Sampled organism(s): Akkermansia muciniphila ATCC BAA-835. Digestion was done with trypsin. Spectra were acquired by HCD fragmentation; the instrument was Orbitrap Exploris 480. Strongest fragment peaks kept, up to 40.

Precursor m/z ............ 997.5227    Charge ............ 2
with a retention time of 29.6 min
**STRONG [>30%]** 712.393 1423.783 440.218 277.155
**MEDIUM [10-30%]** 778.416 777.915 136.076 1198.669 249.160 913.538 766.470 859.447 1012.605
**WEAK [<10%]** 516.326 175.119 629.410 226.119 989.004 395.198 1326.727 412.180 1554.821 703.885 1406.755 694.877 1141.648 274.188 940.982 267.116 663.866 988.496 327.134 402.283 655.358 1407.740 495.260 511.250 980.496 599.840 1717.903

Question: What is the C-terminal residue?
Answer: Arginine [R].

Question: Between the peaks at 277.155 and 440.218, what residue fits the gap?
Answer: The difference is 163.063, which corresponds to tyrosine (Y), residue mass 163.063.

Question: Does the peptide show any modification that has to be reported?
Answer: No reportable modification.

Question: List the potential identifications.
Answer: LYYMPQGEVFHLNKVR - very strong, 99%

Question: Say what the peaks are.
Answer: Y immonium at 136.076, y1+ at 175.119, internal-PQ at 226.119, a2+ at 249.160, y2+ at 274.188, b2+ at 277.155, internal-YY at 327.134, y3+ at 402.283, internal-PQGE at 412.180, b3+ at 440.218, internal-PQGEV at 511.250, y4+ at 516.326, y10++ at 599.840, y5+ at 629.410, y11-NH3++ at 655.358, y11++ at 663.866, y12-NH3++ at 703.885, y12++ at 712.393, y6+ at 766.470, y13++ at 777.915, y13++ iso1 at 778.416, y14++ at 859.447, y7+ at 913.538, y15++ at 940.982, prec-NH3++ at 989.004, y8+ at 1012.605, y9+ at 1141.648, y10+ at 1198.669, y11+ at 1326.727, y12-NH3+ at 1406.755, y12+ at 1423.783, y13+ at 1554.821

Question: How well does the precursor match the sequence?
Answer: Since the calculated m/z is 997.5195, the error works out to +3.2 ppm.

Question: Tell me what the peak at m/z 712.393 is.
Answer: Identity of m/z 712.393: y12++ - the last 12 residues (PQGEVFHLNKVR), charge 2+.

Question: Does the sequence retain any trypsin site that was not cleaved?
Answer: 1 left uncut: after K14.